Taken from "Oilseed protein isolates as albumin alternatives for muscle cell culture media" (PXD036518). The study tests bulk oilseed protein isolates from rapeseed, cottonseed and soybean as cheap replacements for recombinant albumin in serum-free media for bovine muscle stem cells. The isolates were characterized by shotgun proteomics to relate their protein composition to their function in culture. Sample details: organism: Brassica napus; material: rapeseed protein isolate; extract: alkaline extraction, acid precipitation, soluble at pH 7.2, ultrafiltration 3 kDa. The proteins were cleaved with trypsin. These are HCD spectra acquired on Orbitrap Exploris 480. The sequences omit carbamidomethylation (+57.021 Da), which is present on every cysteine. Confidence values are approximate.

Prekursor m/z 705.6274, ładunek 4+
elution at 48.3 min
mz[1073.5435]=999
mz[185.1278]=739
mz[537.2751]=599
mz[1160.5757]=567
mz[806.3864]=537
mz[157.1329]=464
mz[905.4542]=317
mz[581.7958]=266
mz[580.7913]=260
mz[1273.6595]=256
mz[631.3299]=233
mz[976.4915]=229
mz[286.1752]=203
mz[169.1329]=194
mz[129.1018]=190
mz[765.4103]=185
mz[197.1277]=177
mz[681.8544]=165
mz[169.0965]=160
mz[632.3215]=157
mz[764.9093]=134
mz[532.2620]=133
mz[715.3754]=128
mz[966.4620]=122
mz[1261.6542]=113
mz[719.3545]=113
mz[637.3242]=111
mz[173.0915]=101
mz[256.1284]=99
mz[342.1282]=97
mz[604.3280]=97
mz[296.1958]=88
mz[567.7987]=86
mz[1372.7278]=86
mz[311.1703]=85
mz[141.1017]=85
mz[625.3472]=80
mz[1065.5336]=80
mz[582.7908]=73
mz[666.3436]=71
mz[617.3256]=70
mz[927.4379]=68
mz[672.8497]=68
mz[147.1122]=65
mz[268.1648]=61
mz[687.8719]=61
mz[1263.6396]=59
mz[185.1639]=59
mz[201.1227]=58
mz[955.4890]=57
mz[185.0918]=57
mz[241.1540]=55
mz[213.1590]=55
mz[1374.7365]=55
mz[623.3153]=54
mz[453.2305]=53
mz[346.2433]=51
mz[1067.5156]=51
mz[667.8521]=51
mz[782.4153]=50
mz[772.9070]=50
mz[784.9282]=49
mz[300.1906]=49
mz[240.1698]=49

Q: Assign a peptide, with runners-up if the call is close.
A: {"IATPVNWKPDEPVVISPAVSDEEAKK": "99%"}

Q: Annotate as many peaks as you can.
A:
y(1)-H2O: 129.1018
internal PA-CO: 141.1017
y(1): 147.1122
a(2): 157.1329
internal PA: 169.0965
internal PV-CO: 169.1329
internal AT: 173.0915
internal SP: 185.0918
b(2): 185.1278
internal VI-CO: 185.1639
internal PV: 197.1277
internal IS: 201.1227
internal VI: 213.1590
internal SPA: 256.1284
b(3)-H2O: 268.1648
b(3): 286.1752
internal PVV: 296.1958
internal VIS: 300.1906
internal PVN: 311.1703
internal PDE: 342.1282
y(3): 346.2433
y(8)²⁺: 453.2305
y(10)²⁺: 537.2751
y(11)²⁺: 580.7913
y(5): 604.3280
internal PVNWK: 625.3472
b(13)-H2O²⁺: 715.3754
y(6): 719.3545
b(14)-H2O²⁺: 764.9093
b(14)-H2O²⁺ isotope: 765.4103
b(7): 782.4153
y(15)²⁺: 784.9282
y(7): 806.3864
y(8): 905.4542
y(18)²⁺: 955.4890
y(9): 976.4915
y(10): 1073.5435
y(11): 1160.5757
y(12): 1273.6595
y(13): 1372.7278

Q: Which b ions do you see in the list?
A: b2, b3 and b7.

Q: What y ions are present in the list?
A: y1, y3, y5, y6, y7, y8, y9, y10, y11, y12, y13, y15 and y18.

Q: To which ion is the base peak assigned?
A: Assignment for m/z 1073.5435: y(10), i.e. the last 10 residues (PAVSDEEAKK), charge 1+.